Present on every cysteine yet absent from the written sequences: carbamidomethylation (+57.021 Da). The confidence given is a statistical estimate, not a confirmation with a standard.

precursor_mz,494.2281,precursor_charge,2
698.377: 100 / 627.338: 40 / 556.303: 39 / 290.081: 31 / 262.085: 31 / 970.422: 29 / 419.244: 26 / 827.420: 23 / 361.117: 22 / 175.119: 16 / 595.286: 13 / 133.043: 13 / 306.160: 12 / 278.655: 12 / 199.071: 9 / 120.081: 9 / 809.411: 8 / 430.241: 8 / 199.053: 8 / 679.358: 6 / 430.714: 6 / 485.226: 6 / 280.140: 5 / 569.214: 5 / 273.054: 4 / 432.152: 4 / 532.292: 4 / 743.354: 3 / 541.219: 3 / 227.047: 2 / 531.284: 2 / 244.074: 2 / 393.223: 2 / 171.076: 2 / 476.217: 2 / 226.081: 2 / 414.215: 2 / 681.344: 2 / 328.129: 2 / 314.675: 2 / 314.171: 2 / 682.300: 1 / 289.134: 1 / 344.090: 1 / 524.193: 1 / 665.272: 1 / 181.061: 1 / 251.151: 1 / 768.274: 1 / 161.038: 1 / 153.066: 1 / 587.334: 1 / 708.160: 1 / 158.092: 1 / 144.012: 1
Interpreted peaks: y_1+ +R at 175.119, y_2+ +M at 306.160, y_3+ +L at 419.244, y_4+ +H at 556.303, y_4++ at 278.655, y_5+ +A at 627.338, y_5++ at 314.171, y_6+ +A at 698.377, y_7+ +E at 827.420, y_7++ at 414.215, b_2+ +CE at 290.081, b_3+ +A at 361.117, b_4+ +A at 432.152, b_5+ +H at 569.214, b_6+ +L at 682.300, y_1-NH3+ at 158.092, y_2-NH3+ at 289.134, y_6-NH3+ at 681.344, y_7-H2O+ at 809.411, a_1+ at 133.043, a_2+ at 262.085, a_5+ at 541.219, p-H2O++ at 485.226, int HL at 251.151, int AAH at 280.140, int AAHL at 393.223
Assignment: CEAAHLMR
Match probability: 99%
Modified residues: only the fixed ones | Formula: C39H66N14O12S2 | Matched intensity: 76% | Bond coverage: 7 of 7 | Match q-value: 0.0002 | Stretches of unproven order: none

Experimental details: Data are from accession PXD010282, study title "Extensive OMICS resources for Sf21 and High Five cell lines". The study covers Spodoptera frugiperda and Trichoplusia ni. Sample conditions: strain: High Five; material: cells; extract: tryptic peptides, high pH reversed-phase prefractionated; method: MaxQuant Andromeda peak list, HCD FTMS. The proteins underwent trypsin digestion. Fragments with a clear isotope pattern were recalculated as singly charged ions.